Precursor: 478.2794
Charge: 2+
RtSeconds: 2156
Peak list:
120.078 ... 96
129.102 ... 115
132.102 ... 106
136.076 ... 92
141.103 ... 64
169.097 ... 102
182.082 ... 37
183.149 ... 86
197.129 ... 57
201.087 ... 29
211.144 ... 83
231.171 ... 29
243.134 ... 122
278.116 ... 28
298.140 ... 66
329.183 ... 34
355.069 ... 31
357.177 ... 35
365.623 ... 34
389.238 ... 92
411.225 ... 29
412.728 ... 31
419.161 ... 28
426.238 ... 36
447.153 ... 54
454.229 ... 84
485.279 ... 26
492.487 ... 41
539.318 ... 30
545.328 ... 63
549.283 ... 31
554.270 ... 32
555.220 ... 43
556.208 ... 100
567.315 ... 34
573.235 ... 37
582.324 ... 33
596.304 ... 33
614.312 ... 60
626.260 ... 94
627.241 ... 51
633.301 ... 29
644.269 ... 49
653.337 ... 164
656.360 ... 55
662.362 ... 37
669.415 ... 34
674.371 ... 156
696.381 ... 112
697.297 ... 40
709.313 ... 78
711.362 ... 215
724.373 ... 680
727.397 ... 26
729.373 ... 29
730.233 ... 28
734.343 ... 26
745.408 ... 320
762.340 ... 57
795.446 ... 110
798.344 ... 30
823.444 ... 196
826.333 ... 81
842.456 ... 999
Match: LPAEGVKEL (confidence 0.99)
Calculated monoisotopic mass: 954.5386 Da; Precursor mass error: +5.9 ppm; Matched intensity: 42%; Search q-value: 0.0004; Protein: NBAS subunit of NRZ tethering complex (NBAS, A2RRP1); Location: 2234-2242; Species: Homo sapiens; Residues whose order the peaks leave open: G5-V6, K7-E8
Peaks accounted for:
ion	m/z
y1	132.102
y3	389.238
y5	545.328
y6	674.371
y7	745.408
y8	842.456
b2	211.144
b4	411.225
b6	567.315
b8++	412.728
y2-H2O	243.134
y6-H2O	656.360
y7-H2O	727.397
a2	183.149
a6	539.318
internal-PAE	298.140
internal-AEGV	357.177
internal-PAEGV	454.229
internal-PAEGVK	582.324
Likely co-fragmented peptide: RPQDGVAVL (2+), giving y2 231.171, b5 554.270, b6 653.337, b7 724.373, b8 823.444

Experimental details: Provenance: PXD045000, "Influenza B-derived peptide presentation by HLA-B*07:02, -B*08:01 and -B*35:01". Species sampled: Homo sapiens. Undigested sample; no protease applied. MS/MS acquired on Q Exactive.